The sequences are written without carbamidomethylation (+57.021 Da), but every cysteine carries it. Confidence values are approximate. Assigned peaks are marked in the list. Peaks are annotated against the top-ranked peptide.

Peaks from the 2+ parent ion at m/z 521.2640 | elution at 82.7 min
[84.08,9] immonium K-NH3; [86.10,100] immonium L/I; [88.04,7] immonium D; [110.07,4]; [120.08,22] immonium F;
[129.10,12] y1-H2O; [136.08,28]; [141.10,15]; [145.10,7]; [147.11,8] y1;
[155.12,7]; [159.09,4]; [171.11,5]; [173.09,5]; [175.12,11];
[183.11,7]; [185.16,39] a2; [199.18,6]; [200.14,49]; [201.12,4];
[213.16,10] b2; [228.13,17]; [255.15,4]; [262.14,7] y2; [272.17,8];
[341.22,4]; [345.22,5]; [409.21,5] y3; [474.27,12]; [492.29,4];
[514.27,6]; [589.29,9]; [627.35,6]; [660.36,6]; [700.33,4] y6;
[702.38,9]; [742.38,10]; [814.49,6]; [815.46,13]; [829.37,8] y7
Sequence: LVEGSFFDK
Confidence: secure
Also possible: -
Modifications: none
Formula: C49H72N10O15
Error: -4.2 ppm
Share of listed intensity explained: 46%
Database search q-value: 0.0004
Neutral mass: 1040.513 Da
Order not fixed by the main ion series: L1-V2, G4-F6

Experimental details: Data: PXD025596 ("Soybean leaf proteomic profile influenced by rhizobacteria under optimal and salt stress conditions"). In terms of species, the sample is from Glycine max. Experimental condition: material: leaf; setting: growth chamber, vermiculite; time: 28 days after planting. Proteolytic enzyme: trypsin. Mass spectrometer: Q Exactive HF.